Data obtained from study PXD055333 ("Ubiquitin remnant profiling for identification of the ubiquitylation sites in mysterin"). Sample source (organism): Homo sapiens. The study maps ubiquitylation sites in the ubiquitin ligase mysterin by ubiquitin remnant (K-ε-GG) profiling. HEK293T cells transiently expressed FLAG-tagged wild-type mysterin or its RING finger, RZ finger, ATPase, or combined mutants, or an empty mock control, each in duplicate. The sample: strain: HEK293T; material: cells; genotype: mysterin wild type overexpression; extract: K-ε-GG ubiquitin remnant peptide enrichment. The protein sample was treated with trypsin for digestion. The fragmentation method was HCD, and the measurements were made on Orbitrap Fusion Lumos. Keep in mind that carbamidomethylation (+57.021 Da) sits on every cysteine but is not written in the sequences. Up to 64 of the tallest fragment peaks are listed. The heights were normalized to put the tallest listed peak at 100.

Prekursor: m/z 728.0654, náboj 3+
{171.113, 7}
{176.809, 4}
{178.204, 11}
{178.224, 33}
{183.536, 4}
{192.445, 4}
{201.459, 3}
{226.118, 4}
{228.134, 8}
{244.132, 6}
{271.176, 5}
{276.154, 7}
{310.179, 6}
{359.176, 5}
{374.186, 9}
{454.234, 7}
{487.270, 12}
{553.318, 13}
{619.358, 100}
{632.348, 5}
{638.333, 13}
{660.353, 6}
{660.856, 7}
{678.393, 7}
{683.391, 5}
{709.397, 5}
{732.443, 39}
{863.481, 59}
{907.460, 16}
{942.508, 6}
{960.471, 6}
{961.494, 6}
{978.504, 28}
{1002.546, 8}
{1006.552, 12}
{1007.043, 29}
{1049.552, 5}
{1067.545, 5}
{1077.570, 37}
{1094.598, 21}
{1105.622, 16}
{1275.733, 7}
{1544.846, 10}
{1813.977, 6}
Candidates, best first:
  GLGATTHPTAAVK(+114.04)MLPTFVR [firm, 99%]
Chemical formula: C97H160N28O27S; Monoisotopic mass: 2181.1728 Da; Matched intensity: 71%; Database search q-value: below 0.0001; Protein's organism: Homo sapiens; Observed mass: 2181.174 Da; Stretches of unproven order: G1-L2, T5-H7, P8-A10, P16-R20
Peak assignments: y5 at 619.36; y7 at 863.48; y6 at 732.44; b12 at 1077.57; b11 at 978.50; b10 at 907.46; y8 at 1105.62; y8++ at 553.32; b7 at 638.33; y18++ at 1006.55; int K(+114.04)ML at 487.27; y13 at 1544.85; int K(+114.04)M at 374.19; b3 at 228.13; b2 at 171.11; y10 at 1275.73; b13++ isotope at 660.86; b10++ at 454.23; b13++ at 660.35; int TAA at 244.13; y5++ at 310.18; b11-H2O at 960.47; y16++ at 942.51; int TAA-H2O at 226.12